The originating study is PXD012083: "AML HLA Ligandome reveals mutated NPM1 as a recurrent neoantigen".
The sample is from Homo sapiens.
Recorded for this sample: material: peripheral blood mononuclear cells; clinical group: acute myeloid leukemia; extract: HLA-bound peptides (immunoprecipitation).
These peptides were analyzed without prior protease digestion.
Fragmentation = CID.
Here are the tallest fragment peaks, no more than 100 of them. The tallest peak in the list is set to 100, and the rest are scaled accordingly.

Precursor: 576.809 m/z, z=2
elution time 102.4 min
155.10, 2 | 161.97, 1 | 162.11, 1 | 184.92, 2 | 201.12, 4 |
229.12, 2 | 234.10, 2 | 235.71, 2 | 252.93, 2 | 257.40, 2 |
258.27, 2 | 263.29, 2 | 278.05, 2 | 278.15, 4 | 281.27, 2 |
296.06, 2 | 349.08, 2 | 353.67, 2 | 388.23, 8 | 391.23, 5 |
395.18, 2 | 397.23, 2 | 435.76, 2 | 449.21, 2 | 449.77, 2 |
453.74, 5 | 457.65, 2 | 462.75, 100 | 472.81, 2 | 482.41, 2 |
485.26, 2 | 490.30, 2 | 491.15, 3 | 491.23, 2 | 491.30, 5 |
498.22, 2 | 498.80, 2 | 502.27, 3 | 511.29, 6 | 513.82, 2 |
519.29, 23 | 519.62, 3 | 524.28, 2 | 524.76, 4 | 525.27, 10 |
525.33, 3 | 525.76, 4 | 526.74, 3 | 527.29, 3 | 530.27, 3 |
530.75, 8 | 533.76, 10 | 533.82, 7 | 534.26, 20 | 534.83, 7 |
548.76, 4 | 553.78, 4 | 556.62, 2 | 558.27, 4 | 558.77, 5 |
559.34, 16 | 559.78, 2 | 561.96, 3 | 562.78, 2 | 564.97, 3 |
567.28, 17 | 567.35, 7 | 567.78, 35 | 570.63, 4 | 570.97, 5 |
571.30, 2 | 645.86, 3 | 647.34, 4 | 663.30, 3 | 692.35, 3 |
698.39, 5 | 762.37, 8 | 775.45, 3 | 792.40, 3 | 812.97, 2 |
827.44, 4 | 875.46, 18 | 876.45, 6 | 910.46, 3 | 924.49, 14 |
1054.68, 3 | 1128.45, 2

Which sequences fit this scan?
DLPEHAVLKM
Confidence in the match: 99%
Other possibilities: none

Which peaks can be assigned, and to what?
y8++ = 462.75 | y9++ = 519.29 | internal PEHAV = 534.26 | b8 = 875.46 | y8 = 924.49 | b7 = 762.37 | y8-H2O++ = 453.74 | y3 = 391.23 | y6 = 698.39 | internal PEHAVL = 647.34 | a2 = 201.12 | y2 = 278.15 | y7 = 827.44 | b9++ = 502.27 | b6 = 663.30 | y4 = 490.30 | b2 = 229.12

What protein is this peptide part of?
Heterogeneous nuclear ribonucleoprotein U (HNRNPU, Q00839), residues 627 to 636.